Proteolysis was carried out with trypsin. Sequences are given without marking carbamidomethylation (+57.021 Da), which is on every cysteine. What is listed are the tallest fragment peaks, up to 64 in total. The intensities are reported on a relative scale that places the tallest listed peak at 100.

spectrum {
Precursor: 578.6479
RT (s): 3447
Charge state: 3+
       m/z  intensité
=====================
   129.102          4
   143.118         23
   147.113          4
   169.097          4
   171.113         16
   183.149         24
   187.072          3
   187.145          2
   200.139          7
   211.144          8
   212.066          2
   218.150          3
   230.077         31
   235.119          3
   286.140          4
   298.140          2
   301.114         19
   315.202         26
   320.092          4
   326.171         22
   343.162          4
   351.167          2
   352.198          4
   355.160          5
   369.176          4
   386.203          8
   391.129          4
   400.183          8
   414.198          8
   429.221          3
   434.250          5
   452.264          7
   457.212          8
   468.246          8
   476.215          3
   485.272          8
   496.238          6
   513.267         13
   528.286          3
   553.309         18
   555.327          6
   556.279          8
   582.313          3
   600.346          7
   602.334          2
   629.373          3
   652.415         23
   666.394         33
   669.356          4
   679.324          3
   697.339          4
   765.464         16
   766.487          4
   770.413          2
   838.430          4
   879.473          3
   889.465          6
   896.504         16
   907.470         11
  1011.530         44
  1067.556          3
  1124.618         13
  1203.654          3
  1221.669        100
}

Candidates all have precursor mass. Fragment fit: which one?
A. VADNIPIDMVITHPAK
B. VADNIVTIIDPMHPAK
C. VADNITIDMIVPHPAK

A, sequence VADNIPIDMVITHPAK. The counts of b and y ions that match are 16 for A, 9 for B and 9 for C.

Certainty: confident, 99%
Annotation: 147.113 = y1 | 218.150 = y2 | 315.202 = y3 | 452.264 = y4 | 553.309 = y5 | 666.394 = y6 | 765.464 = y7 | 896.504 = y8 | 1011.530 = y9 | 1124.618 = y10 | 1221.669 = y11 | 171.113 = b2 | 286.140 = b3 | 400.183 = b4 | 513.267 = b5 | 838.430 = b8 | 129.102 = y1-H2O | 200.139 = y2-H2O | 434.250 = y4-H2O | 879.473 = y8-NH3 | 1203.654 = y11-H2O | 602.334 = y11-H2O²⁺ | 496.238 = b5-NH3 | 143.118 = a2 | 485.272 = a5 | 169.097 = int(PA) | 183.149 = int(IP-CO) | 187.072 = int(AD) | 211.144 = int(IP) | 230.077 = int(DN) | 235.119 = int(HP) | 301.114 = int(ADN) | 326.171 = int(PID) | 343.162 = int(DNI) | 352.198 = int(ITH) | 414.198 = int(ADNI) | 457.212 = int(PIDM) | 556.279 = int(PIDMV)